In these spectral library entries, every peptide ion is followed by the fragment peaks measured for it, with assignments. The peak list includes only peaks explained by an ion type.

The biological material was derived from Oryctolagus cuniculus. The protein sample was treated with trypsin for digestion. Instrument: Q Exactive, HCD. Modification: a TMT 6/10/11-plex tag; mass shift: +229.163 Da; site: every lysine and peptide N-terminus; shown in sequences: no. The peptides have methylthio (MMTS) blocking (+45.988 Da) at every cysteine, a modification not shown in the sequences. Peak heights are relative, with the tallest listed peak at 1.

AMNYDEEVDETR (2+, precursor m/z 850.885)
m=102.055;h=0.256(imm E) m=112.087;h=0.107(imm R-NH3)
m=158.092;h=0.263(y1-NH3) m=175.119;h=0.656(y1)
m=230.170;h=0.847(intact tag) m=245.076;h=0.147(internal-DE)
m=246.090;h=0.048(internal-MN) m=259.091;h=0.078(internal-EE)
m=259.139;h=0.251(y2-NH3) m=273.212;h=0.375(a1)
m=276.166;h=1.000(y2) m=301.207;h=0.577(b1)
m=374.119;h=0.067(internal-DEE) m=387.197;h=0.059(y3-H2O)
m=388.182;h=0.076(y3-NH3) m=404.252;h=0.088(a2)
m=405.208;h=0.806(y3) m=432.248;h=0.243(b2)
m=546.289;h=0.239(b3) m=619.303;h=0.140(y5)
m=681.359;h=0.126(a4) m=709.353;h=0.176(b4)
m=748.343;h=0.180(y6) m=824.379;h=0.340(b5)
m=842.370;h=0.066(parent-NH3++) m=859.382;h=0.068(y7-H2O)
m=877.389;h=0.341(y7) m=953.422;h=0.295(b6)
m=992.407;h=0.124(y8) m=1054.470;h=0.083(a7)
m=1082.460;h=0.200(b7) m=1155.476;h=0.110(y9)
m=1296.551;h=0.147(b9) m=1400.556;h=0.138(y11)
Chance of being right: 99%